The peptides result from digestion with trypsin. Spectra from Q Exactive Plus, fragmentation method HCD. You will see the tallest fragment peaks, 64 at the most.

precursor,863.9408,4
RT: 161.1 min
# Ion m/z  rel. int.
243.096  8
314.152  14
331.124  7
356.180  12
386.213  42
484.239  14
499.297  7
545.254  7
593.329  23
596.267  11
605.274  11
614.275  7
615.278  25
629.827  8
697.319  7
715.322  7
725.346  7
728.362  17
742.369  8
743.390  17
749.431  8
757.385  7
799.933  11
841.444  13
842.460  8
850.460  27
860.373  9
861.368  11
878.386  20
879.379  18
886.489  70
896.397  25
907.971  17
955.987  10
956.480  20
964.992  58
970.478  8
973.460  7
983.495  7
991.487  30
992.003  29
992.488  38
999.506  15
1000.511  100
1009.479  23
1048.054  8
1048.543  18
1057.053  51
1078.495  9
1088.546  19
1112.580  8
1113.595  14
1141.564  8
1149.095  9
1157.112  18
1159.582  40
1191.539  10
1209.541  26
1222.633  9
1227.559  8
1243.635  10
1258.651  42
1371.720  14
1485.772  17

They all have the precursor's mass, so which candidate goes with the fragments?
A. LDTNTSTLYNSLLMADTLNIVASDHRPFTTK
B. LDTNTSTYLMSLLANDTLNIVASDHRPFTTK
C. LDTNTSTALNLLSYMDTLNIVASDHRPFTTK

Which one? B, LDTNTSTYLMSLLANDTLNIVASDHRPFTTK. Matched b and y fragment ions: 16 for A, 23 for B and 14 for C.

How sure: near certain
Marked peaks: 331.12 = internal DTN | 545.25 = b5 | 593.33 = y5 | 614.28 = b6-H2O | 629.83 = y11++ | 715.32 = b7-H2O | 743.39 = y13++ | 749.43 = y6 | 799.93 = y14++ | 841.44 = y15-H2O++ | 850.46 = y15++ | 878.39 = b8-H2O | 879.38 = b8-NH3 | 886.49 = y7 | 896.40 = b8 | 907.97 = y16++ | 955.99 = y17-H2O++ | 956.48 = y17-NH3++ | 964.99 = y17++ | 983.50 = y8-H2O | 992.00 = y18-NH3++ | 1000.51 = y18++ | 1009.48 = b9 | 1048.05 = y19-H2O++ | 1048.54 = y19-NH3++ | 1057.05 = y19++ | 1088.55 = y9 | 1113.60 = y20++ | 1141.56 = y10-H2O | 1157.11 = y21++ | 1159.58 = y10 | 1209.54 = b11-H2O | 1222.63 = y22++ | 1227.56 = b11 | 1258.65 = y11 | 1371.72 = y12 | 1485.77 = y13